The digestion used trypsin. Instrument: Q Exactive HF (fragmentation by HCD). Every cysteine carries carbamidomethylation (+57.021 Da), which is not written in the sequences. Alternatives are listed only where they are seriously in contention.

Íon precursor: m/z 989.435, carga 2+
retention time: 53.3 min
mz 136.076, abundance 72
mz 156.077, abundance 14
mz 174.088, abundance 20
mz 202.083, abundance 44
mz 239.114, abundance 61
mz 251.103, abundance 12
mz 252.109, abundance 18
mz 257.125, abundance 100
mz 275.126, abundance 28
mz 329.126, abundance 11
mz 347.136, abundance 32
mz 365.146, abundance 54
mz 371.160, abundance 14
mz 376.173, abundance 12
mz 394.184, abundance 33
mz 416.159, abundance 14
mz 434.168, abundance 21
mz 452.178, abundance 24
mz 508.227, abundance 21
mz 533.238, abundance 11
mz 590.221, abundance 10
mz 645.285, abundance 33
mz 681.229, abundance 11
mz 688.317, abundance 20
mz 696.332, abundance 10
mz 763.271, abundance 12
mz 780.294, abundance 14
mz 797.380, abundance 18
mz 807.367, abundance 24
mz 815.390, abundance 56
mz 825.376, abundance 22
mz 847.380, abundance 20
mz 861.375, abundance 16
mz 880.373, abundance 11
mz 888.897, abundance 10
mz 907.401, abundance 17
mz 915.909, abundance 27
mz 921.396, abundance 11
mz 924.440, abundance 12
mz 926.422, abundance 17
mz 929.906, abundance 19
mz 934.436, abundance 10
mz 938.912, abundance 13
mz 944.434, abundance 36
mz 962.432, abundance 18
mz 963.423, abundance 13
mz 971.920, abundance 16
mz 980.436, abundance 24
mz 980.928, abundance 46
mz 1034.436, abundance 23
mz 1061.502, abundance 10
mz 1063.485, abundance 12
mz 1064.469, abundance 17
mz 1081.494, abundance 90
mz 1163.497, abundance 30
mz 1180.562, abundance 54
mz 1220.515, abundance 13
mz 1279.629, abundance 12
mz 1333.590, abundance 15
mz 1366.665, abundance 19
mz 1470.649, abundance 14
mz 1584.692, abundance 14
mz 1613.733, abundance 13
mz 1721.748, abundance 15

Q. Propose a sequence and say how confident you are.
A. {"NSYSCSVVHEGLHNHHT": "98%"}

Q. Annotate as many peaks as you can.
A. 257.125 y2 | 394.184 y3 | 508.227 y4 | 645.285 y5 | 815.390 y7 | 944.434 y8 | 1081.494 y9 | 1180.562 y10 | 1279.629 y11 | 1366.665 y12 | 1613.733 y14 | 807.367 y14^2 | 888.897 y15^2 | 202.083 b2 | 365.146 b3 | 452.178 b4 | 1034.436 b9 | 1333.590 b12 | 1470.649 b13 | 1584.692 b14 | 1721.748 b15 | 861.375 b15^2 | 929.906 b16^2 | 239.114 y2-H2O | 376.173 y3-H2O | 797.380 y7-H2O | 926.422 y8-H2O | 1063.485 y9-H2O | 1064.469 y9-NH3 | 347.136 b3-H2O | 434.168 b4-H2O | 681.229 b6-H2O | 780.294 b7-H2O | 921.396 b16-NH3^2 | 174.088 a2 | 980.436 parent-H2O^2 | 980.928 parent-NH3^2 | 251.103 int(SY) | 252.109 int(HN) | 275.126 int(HH) | 136.076 imm Y